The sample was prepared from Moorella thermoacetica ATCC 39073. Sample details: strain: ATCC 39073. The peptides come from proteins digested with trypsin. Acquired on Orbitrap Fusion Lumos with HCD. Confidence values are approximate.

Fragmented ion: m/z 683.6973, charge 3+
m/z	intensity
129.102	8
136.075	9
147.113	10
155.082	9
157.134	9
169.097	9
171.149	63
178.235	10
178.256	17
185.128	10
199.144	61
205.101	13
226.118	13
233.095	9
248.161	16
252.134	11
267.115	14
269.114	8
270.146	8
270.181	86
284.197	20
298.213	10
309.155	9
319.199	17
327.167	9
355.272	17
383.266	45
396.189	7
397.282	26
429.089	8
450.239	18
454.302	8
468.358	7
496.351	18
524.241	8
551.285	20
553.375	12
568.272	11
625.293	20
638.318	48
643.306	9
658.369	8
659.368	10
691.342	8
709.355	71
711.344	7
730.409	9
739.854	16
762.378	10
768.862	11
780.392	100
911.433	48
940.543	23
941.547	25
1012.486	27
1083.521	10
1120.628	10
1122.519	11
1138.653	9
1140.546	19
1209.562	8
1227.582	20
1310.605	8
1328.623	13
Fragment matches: 129.102 -> y1-H2O, 147.113 -> y1, 155.082 -> int(GP), 157.134 -> int(AL-CO), 169.097 -> int(PA), 171.149 -> a2, 185.128 -> int(AL), 199.144 -> b2, 205.101 -> int(TM-CO), 226.118 -> int(GPA), 233.095 -> int(TM), 248.161 -> y2, 252.134 -> int(PAT-H2O), 270.146 -> int(PAT), 270.181 -> b3, 284.197 -> int(VAL), 298.213 -> int(ALL), 319.199 -> y3, 327.167 -> int(GPAT), 355.272 -> a4, 383.266 -> b4, 397.282 -> int(VALL), 450.239 -> y4, 468.358 -> a5, 496.351 -> b5, 551.285 -> y5, 553.375 -> b6, 638.318 -> y6, 691.342 -> y7-H2O, 709.355 -> y7, 739.854 -> y16-H2O 2+, 762.378 -> y8-H2O, 768.862 -> y17-NH3 2+, 780.392 -> y8, 911.433 -> y9, 1012.486 -> y10, 1083.521 -> y11, 1120.628 -> b13-H2O, 1122.519 -> y12-H2O, 1138.653 -> b13, 1140.546 -> y12, 1209.562 -> y13-H2O, 1227.582 -> y13, 1310.605 -> y14-H2O, 1328.623 -> y14
First choice: VVALLGPATSGATMAASTMATK (0.99)
PTMs: none
Chemical formula: C87H153N23O29S2
Error: +2.7 ppm
Bond coverage: 19 of 21